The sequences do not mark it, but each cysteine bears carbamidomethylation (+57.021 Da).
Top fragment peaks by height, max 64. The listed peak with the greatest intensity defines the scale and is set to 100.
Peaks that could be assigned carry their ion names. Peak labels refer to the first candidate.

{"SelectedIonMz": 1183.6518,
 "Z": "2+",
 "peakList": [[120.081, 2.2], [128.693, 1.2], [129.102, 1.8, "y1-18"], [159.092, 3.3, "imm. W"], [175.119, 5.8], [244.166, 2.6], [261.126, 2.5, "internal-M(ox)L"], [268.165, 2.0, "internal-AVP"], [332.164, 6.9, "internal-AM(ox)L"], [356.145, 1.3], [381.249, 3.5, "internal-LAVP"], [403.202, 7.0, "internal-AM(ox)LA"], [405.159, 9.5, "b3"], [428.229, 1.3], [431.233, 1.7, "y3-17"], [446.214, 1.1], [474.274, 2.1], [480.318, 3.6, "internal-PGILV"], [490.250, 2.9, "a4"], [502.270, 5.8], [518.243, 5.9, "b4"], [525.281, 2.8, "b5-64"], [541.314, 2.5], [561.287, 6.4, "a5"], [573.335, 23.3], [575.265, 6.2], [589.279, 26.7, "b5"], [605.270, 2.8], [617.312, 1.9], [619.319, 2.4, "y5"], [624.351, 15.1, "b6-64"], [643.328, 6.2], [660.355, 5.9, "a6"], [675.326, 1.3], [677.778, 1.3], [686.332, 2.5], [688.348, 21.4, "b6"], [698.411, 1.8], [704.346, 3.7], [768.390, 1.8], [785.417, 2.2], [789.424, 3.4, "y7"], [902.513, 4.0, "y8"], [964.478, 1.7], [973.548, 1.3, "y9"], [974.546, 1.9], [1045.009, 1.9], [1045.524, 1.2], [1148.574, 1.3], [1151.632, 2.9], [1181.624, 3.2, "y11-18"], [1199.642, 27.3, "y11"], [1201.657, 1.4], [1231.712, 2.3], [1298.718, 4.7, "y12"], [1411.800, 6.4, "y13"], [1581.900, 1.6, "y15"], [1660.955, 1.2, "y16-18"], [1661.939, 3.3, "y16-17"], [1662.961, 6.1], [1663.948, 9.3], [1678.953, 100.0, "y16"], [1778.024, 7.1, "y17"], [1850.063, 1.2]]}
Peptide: WAM(ox)LAVPGILVPEALGLGNW(ox)VK
Est. probability: 60%
Alternatives: W(ox)AMLAVPGILVPEALGLGNW(ox)VK 10%

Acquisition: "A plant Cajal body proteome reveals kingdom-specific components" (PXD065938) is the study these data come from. Organism: Nicotiana benthamiana. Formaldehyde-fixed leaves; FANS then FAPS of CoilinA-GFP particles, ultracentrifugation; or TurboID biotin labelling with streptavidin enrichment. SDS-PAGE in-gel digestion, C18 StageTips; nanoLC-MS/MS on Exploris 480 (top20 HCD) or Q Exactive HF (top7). Conditions of this sample: material: leaf nuclear fractions and isolated Cajal bodies; extract: fluorescence-activated sorted nuclei and particles, crosslink reversed; method: label-free, Orbitrap Exploris 480, top20 HCD; pooled peak list. The sample was digested using trypsin. Fragment peaks have been charge-reduced to 1+ wherever their charge could be determined.